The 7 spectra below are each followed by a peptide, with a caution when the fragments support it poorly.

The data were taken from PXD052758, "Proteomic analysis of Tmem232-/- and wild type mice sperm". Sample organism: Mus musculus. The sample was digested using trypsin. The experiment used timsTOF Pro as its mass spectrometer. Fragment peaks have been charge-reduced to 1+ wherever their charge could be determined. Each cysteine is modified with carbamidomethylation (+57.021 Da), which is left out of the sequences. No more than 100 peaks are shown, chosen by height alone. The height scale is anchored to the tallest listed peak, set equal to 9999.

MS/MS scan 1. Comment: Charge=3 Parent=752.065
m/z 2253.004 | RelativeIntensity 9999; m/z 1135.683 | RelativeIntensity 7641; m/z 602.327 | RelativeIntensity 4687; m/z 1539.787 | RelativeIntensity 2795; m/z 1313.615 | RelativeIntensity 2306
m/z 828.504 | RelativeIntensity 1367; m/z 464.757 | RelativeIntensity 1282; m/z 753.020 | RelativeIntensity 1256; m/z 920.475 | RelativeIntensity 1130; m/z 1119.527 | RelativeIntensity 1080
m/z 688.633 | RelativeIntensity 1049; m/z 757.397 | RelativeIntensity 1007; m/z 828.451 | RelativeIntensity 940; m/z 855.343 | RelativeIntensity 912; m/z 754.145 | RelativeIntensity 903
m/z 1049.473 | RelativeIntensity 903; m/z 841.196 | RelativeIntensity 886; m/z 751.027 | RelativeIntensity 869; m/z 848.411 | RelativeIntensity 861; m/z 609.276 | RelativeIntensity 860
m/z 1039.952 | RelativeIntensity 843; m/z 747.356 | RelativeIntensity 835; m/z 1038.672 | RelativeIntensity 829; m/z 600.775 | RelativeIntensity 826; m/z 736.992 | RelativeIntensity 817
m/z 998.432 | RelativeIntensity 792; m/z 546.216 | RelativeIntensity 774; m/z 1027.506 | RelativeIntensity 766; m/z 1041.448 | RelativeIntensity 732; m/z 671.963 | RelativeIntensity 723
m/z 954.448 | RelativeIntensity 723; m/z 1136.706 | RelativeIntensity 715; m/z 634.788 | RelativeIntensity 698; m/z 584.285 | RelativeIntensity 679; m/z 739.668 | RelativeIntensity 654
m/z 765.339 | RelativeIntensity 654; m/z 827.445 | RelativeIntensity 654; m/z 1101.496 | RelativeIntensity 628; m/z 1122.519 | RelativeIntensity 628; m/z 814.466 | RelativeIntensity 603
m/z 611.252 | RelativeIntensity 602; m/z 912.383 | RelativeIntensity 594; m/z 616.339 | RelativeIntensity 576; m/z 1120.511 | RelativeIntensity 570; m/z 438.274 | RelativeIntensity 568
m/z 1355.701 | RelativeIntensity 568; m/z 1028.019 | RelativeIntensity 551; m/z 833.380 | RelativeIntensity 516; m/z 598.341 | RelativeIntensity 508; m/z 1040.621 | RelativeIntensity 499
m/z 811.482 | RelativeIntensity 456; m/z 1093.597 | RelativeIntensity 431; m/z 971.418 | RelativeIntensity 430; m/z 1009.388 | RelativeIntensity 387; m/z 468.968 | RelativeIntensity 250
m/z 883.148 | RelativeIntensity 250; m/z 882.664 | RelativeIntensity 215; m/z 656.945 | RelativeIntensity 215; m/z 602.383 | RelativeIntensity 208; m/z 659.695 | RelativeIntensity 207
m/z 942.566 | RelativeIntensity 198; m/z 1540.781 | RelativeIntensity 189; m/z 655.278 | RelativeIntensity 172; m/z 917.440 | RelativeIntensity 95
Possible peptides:
- SPSDPTHASAPAPPLLIPAASTR, probability 60%
Neutral mass: 2253.173 Da
Peaks accounted for:
602.327  y6
811.482  y8-NH3
828.504  y8
1101.496  b12-H2O
1119.527  b12
1135.683  y11
1313.615  b14
1539.787  b16
1540.781  b16 13C

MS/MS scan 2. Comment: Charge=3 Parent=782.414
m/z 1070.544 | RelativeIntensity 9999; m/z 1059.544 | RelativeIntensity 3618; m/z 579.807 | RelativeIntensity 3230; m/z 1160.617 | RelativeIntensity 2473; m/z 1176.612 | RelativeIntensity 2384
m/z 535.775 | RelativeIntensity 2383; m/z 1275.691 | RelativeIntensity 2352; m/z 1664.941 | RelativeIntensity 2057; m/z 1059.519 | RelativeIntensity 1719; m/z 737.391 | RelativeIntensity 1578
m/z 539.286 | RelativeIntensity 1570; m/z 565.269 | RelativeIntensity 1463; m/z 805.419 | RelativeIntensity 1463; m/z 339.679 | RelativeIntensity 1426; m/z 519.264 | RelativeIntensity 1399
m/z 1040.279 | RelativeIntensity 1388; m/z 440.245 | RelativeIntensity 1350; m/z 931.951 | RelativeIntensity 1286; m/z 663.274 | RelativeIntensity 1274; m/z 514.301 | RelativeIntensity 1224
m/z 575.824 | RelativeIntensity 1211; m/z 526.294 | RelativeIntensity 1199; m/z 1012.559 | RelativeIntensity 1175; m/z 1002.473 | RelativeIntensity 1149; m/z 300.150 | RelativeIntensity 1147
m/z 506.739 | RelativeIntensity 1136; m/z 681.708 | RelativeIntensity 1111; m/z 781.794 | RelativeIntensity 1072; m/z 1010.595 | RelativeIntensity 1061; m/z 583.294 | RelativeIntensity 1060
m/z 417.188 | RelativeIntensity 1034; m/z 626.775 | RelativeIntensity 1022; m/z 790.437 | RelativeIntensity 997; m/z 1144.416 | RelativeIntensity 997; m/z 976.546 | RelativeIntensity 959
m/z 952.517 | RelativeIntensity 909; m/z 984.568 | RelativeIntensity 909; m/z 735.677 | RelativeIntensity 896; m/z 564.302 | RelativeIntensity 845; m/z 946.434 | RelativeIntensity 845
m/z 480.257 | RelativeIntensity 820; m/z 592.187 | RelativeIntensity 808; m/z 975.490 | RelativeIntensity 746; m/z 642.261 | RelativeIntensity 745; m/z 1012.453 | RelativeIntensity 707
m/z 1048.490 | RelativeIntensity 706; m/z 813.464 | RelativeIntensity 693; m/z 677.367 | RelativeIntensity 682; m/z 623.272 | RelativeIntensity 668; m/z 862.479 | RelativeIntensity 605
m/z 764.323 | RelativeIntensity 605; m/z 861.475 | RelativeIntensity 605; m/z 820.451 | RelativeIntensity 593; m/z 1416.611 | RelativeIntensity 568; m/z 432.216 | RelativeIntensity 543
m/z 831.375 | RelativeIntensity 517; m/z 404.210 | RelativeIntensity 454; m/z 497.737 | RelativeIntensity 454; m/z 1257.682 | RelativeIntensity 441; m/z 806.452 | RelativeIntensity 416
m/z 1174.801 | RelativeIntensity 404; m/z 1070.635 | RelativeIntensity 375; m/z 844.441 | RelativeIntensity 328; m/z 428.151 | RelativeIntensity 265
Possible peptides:
- EHLSLPLADTVVPEEAQDLIR, probability 90%
Chemical formula: C103H169N27O35
Intensity explained: 36%
Neutral mass: 2344.220 Da
Peaks accounted for:
535.775  y9(2+)
539.286  b10(2+)
579.807  b11-H2O(2+)
677.367  b6
790.437  b7
844.441  y7
861.475  b8
862.479  b8 13C
1059.544  b10-H2O
1070.544  y9
1176.612  b11
1257.682  b12-H2O
1275.691  b12

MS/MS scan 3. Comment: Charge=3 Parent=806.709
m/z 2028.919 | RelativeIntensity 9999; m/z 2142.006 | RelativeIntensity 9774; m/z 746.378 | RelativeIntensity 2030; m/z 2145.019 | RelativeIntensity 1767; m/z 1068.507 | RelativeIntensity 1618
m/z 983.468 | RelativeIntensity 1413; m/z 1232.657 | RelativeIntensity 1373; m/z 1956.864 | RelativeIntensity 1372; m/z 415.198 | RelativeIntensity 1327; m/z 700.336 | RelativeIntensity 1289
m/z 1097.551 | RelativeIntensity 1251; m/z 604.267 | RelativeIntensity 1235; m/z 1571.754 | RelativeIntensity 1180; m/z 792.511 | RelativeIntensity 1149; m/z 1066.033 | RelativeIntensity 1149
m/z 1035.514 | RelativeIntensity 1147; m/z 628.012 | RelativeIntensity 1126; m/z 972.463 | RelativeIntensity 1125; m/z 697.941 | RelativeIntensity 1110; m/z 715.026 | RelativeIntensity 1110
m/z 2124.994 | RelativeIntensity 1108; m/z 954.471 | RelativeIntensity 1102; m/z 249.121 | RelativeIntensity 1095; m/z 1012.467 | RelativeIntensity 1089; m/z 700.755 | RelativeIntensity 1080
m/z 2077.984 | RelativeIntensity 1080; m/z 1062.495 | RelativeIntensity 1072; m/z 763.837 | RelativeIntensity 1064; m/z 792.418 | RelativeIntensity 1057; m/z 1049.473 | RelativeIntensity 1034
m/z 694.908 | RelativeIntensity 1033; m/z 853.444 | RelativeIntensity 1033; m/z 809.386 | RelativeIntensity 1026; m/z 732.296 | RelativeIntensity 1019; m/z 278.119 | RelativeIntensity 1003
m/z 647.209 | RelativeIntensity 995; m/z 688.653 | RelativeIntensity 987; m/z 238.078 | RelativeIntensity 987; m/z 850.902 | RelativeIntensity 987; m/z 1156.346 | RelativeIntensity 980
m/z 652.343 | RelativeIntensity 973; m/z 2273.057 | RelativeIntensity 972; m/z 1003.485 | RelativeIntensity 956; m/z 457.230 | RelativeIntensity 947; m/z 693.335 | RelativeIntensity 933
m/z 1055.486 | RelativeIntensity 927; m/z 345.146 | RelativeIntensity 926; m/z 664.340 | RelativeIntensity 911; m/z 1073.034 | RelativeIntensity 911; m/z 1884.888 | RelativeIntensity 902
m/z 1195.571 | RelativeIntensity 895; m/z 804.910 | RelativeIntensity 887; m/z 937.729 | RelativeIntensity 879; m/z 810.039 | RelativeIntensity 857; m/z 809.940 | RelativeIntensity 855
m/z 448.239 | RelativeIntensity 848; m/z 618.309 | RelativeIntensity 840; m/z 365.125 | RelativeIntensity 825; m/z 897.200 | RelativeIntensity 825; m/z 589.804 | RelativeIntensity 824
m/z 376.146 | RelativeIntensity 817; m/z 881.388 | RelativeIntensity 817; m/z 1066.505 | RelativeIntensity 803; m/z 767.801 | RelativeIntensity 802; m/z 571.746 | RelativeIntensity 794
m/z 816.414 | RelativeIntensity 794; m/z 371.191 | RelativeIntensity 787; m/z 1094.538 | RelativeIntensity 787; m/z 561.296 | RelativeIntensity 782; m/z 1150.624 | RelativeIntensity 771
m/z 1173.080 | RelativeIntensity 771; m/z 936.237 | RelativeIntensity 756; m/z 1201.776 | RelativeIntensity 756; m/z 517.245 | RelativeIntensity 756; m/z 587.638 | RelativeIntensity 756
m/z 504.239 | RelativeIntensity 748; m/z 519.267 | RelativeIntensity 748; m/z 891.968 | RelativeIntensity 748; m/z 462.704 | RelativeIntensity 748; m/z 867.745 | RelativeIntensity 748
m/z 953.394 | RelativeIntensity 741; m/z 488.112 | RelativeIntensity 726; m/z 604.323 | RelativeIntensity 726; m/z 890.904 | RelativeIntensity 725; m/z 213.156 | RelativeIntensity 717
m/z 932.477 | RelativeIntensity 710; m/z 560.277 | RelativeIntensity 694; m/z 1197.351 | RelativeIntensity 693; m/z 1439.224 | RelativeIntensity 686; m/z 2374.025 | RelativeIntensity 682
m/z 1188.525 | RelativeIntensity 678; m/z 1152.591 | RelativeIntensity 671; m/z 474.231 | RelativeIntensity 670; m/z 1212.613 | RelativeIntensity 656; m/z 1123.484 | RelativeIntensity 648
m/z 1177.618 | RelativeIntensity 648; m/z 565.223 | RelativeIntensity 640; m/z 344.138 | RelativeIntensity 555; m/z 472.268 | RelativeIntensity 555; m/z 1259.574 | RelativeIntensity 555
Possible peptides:
- FELGSSSIAHMVM[+15.9949]GTTDQFSTR, probability 65%
- FELGSSSIAHM[+15.9949]VMGTTDQFSTR, probability 20%
Neutral mass: 2417.105 Da
Peaks accounted for, taking the likeliest candidate:
249.121  a2
571.746  y10-NH3(2+)
763.837  y13(2+)
890.904  b17(2+)
1012.467  y9
1062.495  y20-H2O(2+)
1884.888  y17
2028.919  y19
2124.994  y20-NH3
2142.006  y20

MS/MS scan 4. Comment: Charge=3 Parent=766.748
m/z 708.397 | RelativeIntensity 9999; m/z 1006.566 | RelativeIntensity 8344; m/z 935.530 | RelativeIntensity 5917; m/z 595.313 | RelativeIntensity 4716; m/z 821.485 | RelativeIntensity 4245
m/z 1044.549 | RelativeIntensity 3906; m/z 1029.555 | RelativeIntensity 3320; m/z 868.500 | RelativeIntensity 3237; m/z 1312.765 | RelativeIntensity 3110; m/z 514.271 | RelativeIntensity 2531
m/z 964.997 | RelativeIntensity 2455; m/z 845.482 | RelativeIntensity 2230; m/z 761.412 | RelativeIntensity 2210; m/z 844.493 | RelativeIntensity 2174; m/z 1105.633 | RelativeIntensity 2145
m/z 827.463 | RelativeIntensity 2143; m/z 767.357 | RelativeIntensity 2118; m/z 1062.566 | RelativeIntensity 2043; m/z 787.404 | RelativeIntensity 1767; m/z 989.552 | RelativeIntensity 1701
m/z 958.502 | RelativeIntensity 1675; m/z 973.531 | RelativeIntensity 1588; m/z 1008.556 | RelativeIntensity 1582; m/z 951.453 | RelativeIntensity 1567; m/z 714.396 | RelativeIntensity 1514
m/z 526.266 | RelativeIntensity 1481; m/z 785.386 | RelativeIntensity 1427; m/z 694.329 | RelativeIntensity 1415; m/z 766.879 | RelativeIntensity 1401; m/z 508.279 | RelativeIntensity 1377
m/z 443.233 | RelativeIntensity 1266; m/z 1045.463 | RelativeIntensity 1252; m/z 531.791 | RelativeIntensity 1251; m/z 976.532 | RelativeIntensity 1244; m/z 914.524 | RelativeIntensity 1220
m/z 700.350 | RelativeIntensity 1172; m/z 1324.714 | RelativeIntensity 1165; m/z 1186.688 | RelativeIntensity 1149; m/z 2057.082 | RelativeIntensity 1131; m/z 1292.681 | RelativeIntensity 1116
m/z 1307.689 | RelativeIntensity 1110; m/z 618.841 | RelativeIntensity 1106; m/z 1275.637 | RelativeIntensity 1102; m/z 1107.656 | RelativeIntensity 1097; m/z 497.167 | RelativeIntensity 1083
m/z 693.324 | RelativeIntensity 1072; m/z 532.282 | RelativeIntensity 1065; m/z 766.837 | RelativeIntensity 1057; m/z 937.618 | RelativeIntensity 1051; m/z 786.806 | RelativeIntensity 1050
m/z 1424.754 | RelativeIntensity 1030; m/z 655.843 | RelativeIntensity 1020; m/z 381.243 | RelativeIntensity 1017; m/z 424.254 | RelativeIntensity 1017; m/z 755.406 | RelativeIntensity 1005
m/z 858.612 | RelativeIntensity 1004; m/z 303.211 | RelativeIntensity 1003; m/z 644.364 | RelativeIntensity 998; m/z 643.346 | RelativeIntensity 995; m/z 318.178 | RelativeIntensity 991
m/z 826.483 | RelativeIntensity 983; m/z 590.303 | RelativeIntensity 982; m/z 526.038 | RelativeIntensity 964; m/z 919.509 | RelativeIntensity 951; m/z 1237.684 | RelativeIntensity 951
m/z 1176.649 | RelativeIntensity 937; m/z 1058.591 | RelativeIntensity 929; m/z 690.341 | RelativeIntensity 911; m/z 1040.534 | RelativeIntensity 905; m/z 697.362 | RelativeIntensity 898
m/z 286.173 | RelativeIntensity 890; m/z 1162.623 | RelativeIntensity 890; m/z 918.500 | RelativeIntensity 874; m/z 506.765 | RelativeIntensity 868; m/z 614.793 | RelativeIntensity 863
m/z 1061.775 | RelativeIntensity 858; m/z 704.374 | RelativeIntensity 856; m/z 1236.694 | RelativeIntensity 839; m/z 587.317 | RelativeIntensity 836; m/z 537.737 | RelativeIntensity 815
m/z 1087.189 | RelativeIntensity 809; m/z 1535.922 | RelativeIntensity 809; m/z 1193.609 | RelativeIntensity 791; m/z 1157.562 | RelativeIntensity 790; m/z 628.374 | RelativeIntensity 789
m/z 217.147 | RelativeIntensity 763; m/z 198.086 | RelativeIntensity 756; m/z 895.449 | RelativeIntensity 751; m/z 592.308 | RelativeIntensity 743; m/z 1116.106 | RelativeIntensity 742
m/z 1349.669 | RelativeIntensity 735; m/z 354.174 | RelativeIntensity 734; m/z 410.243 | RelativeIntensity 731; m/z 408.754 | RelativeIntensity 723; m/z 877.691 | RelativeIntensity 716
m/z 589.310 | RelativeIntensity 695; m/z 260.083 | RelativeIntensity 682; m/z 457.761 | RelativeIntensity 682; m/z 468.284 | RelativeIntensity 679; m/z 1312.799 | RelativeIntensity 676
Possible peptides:
- QIKPYTLMSMVANLLYEKR, probability 99%
Chemical formula: C104H172N26O28S2
Intensity explained: 43%
Neutral mass: 2297.222 Da
Peaks accounted for:
303.211  y2
531.791  b9(2+)
595.313  y4
618.841  y10(2+)
693.324  internal-PYTLMS
708.397  y5
787.404  b14-NH3(2+)
821.485  y6
826.483  b7-H2O
827.463  b7-NH3
844.493  b7
918.500  y7-NH3
919.509  y7-NH3 13C
935.530  y7
958.502  b8-NH3
964.997  y16(2+)
989.552  y8-NH3
1006.566  y8
1044.549  b9-H2O
1062.566  b9
1105.633  y9
1193.609  b10
1236.694  y10
1275.637  b11-NH3
1292.681  b11
2057.082  y17

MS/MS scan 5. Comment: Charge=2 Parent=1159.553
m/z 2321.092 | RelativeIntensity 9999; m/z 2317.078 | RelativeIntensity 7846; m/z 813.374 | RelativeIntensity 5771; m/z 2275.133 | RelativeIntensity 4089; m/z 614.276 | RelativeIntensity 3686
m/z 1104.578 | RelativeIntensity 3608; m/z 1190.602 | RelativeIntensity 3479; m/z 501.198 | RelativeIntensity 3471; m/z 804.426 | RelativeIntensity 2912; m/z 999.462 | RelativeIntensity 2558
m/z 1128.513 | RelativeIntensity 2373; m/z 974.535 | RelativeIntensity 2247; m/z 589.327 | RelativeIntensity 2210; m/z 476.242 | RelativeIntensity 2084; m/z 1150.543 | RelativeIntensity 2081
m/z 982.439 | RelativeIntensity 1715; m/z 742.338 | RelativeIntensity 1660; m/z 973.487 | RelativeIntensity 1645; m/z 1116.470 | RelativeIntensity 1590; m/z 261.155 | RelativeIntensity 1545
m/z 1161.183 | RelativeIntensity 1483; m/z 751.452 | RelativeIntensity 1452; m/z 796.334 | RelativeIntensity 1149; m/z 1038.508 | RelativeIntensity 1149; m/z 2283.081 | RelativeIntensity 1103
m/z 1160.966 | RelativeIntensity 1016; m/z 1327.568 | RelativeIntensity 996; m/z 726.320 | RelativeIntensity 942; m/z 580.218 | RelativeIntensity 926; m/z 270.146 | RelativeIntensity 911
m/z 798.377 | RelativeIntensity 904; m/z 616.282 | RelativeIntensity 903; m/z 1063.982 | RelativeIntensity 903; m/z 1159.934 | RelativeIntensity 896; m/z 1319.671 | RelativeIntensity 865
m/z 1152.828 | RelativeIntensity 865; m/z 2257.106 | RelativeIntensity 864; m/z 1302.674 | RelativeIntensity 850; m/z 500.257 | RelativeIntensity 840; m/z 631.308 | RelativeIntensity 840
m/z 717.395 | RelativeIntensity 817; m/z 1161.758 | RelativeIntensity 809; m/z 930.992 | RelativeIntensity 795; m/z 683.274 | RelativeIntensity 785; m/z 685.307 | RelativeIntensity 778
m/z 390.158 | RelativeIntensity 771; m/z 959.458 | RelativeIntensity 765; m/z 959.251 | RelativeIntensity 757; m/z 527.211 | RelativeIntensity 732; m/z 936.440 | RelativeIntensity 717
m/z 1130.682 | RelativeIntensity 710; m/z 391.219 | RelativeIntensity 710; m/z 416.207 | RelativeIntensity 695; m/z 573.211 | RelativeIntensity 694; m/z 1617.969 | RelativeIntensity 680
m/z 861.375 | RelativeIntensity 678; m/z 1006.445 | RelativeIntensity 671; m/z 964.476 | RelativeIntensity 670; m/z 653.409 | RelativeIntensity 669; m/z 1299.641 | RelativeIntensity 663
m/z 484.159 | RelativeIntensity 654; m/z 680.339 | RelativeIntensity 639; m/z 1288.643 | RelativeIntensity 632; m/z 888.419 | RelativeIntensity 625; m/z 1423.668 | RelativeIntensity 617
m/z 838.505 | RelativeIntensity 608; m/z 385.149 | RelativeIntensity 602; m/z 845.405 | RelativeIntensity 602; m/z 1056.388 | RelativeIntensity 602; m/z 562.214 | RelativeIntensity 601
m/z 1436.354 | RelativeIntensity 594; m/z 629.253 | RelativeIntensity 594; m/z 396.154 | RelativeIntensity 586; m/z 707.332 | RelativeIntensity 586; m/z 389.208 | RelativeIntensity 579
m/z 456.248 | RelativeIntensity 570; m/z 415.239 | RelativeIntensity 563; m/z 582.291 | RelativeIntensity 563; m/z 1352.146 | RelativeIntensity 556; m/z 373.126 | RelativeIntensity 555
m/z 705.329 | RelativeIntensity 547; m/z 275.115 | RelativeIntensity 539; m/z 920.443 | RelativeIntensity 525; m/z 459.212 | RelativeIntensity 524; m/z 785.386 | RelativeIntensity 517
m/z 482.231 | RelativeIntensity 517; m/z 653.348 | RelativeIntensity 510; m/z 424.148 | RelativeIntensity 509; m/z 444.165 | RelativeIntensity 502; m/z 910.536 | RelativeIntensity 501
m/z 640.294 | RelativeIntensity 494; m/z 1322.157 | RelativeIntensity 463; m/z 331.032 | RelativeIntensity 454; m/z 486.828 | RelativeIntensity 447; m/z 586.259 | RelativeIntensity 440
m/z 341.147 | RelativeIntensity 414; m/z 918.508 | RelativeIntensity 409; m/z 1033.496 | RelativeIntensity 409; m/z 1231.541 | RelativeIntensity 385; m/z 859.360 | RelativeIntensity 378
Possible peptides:
- DQEQLQAWESEGLSQISQNK, probability 99%
Chemical formula: C97H152N28O38
Intensity explained: 37%
Neutral mass: 2317.091 Da
Peaks accounted for:
261.155  y2
389.208  y3
459.212  y4-NH3
476.242  y4
484.159  b4-NH3
501.198  b4
589.327  y5
614.276  b5
717.395  y6
742.338  b6
796.334  b7-NH3
804.426  y7
813.374  b7
964.476  y17-H2O(2+)
973.487  y17(2+)
974.535  y9
982.439  b8-NH3
999.462  b8
1128.513  b9
1150.543  prec-H2O(2+)
1190.602  y11
1319.671  y12
1327.568  b11-NH3

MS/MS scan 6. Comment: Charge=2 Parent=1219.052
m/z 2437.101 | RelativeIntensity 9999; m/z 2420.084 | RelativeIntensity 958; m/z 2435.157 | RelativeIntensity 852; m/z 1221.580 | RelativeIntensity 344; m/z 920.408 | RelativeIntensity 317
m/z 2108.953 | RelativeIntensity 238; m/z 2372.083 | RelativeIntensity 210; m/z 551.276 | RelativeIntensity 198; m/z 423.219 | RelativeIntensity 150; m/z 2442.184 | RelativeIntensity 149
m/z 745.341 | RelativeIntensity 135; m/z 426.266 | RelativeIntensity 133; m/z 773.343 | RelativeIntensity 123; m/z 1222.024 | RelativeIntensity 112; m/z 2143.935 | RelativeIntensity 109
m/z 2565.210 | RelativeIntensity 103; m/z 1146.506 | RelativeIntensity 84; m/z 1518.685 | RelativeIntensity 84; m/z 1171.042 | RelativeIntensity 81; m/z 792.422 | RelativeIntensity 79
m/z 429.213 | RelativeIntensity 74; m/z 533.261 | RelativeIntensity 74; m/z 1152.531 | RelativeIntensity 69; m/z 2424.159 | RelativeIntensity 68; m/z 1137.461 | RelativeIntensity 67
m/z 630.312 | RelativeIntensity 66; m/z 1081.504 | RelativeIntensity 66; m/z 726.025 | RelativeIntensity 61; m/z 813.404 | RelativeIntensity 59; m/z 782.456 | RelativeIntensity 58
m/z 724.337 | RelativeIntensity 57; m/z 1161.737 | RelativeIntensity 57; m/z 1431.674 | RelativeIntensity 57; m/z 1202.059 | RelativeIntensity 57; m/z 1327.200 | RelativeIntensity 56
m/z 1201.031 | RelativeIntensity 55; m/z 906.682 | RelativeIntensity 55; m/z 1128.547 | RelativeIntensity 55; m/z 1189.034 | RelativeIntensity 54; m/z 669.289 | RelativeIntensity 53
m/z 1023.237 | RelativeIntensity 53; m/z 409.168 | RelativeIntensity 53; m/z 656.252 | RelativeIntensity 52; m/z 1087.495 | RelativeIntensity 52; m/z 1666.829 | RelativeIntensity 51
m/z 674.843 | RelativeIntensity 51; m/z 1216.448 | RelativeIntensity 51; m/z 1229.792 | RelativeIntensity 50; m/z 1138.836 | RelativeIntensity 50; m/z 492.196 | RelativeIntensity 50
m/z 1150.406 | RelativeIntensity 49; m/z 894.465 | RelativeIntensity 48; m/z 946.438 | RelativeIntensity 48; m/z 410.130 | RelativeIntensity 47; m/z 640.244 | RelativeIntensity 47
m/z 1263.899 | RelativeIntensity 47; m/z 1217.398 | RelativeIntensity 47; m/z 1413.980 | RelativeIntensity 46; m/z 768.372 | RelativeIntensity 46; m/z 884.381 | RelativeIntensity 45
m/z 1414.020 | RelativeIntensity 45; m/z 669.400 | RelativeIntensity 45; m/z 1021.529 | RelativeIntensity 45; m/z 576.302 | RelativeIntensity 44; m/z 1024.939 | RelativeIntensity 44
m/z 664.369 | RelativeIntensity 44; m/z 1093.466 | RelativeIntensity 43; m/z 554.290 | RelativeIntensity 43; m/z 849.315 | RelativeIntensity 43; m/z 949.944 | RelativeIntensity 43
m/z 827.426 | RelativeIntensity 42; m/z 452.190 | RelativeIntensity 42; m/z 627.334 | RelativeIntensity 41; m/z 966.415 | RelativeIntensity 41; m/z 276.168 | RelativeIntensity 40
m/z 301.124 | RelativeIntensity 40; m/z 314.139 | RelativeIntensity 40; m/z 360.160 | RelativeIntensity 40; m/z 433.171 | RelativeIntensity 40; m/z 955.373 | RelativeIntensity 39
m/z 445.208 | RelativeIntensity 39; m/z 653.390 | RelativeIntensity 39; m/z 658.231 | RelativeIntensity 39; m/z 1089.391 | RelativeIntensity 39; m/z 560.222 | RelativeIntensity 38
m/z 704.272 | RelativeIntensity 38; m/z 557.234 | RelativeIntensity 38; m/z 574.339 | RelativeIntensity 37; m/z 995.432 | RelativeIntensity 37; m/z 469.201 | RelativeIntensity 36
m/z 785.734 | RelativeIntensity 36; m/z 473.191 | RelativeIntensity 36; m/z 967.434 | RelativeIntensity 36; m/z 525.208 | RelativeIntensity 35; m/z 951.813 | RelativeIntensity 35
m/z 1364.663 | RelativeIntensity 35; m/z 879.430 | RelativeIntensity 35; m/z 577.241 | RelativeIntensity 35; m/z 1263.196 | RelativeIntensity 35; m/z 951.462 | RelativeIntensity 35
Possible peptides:
- AGAEGSSNVFSM[+15.9949]FDQTQIQEFK, probability 90%
Chemical formula: C105H157N27O38S
Intensity explained: 65%
Neutral mass: 2436.089 Da
Peaks accounted for:
276.168  y2-H2O
423.219  y3
473.191  b6
533.261  y4-H2O
551.276  y4
560.222  b7
656.252  b8-H2O
664.369  y5
745.341  a9
773.343  b9
792.422  y6
920.408  b10
1021.529  y8
1137.461  b12-NH3
1146.506  y20-NH3(2+)
2108.953  y18
2143.935  b20
2437.101  prec

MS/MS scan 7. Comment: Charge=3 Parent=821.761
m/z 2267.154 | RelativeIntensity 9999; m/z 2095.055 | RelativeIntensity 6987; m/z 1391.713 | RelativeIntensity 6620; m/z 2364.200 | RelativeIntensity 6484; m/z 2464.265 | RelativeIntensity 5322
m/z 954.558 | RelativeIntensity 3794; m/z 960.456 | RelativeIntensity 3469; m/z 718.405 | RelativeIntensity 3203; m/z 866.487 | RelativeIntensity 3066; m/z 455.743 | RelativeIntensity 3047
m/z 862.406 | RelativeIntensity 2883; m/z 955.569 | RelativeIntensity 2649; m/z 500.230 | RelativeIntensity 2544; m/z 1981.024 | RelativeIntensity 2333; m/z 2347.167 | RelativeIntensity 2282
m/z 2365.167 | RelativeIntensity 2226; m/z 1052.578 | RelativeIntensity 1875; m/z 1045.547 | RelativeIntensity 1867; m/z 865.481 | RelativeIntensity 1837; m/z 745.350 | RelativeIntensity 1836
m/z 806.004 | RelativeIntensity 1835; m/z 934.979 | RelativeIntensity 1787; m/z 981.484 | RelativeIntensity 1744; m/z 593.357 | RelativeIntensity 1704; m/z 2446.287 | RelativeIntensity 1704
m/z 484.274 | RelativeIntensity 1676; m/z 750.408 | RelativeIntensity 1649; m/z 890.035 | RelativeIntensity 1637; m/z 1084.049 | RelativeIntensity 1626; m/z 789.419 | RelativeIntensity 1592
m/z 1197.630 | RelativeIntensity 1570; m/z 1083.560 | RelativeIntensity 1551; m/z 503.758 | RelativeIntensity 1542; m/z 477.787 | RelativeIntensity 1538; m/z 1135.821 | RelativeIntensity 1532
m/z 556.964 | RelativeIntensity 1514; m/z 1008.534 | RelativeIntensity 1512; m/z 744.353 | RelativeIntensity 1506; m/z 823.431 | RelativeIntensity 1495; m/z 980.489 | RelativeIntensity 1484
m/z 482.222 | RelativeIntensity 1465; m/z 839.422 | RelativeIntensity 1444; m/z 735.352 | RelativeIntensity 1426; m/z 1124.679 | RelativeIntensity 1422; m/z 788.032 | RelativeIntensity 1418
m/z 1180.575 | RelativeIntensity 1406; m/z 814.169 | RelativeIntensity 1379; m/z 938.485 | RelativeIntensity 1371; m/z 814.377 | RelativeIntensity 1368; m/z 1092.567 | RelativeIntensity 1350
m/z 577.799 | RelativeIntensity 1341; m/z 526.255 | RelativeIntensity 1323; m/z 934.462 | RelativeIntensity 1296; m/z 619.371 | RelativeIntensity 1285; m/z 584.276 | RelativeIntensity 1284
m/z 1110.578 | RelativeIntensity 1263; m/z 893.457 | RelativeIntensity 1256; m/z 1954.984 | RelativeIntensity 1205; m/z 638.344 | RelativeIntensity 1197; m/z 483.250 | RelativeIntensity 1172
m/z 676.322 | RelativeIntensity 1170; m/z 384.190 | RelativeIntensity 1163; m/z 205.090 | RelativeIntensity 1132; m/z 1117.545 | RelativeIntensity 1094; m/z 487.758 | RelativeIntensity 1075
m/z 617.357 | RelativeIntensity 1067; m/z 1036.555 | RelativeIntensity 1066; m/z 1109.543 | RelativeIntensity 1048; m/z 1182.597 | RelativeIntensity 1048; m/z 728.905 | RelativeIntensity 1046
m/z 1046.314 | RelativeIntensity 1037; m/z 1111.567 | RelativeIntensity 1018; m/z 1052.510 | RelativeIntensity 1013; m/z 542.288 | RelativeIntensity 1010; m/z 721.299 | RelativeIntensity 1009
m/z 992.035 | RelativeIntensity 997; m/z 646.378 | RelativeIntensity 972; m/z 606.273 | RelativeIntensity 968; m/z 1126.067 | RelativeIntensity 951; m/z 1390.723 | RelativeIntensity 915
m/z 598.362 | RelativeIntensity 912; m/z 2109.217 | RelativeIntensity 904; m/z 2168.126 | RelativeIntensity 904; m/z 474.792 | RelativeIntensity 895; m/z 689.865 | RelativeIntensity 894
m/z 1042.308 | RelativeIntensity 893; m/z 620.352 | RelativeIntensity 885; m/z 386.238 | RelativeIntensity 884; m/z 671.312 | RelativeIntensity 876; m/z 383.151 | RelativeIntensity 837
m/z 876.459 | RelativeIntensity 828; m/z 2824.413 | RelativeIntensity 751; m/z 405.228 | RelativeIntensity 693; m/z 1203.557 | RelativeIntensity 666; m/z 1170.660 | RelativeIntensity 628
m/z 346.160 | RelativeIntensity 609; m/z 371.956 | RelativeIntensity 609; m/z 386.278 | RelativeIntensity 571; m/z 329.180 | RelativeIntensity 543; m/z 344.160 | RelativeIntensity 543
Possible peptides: no peptide assigned
Neutral mass: 2462.261 Da